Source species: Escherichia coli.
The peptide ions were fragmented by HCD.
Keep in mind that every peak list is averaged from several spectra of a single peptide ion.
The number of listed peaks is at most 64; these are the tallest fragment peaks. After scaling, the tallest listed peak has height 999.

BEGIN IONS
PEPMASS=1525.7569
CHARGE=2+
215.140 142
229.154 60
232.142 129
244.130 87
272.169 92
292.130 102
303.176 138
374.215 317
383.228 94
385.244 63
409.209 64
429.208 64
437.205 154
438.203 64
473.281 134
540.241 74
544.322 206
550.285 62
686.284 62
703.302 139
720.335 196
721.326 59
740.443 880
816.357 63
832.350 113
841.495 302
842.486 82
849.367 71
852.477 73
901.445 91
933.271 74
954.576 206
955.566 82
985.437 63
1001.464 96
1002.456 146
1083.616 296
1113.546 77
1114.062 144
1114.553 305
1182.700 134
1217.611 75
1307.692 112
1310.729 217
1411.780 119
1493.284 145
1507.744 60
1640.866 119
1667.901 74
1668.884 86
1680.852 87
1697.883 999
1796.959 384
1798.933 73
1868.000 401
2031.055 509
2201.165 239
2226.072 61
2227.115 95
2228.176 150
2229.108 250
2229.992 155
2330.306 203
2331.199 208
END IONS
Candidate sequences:
#1 YQNTN[Deamidated]VEGIYAVGDNTGAVELTPVAVAAGR: 0.50
#2 YQN[Deamidated]TNVEGIYAVGDNTGAVELTPVAVAAGR: 0.40
#3 YQ[Deamidated]NTNVEGIYAVGDNTGAVELTPVAVAAGR: 0.10
Peaks accounted for under the best match: 232.142 is y2; 303.176 is y3; 374.215 is y4; 473.281 is y5; 544.322 is y6; 740.443 is y8; 841.495 is y9; 954.576 is y10; 1083.616 is y11; 1182.700 is y12; 1310.729 is y14; 1411.780 is y15; 1640.866 is y17; 1697.883 is y18; 1796.959 is y19; 1868.000 is y20; 2031.055 is y21; 2201.165 is y23; 292.130 is b2; 721.326 is b6; 1680.852 is y18-NH3; 703.302 is b6-H2O; 832.350 is b7-H2O; 1002.456 is b9-H2O; 215.140 is internal-LT; 842.486 is y9 M+1; 955.566 is y10 M+1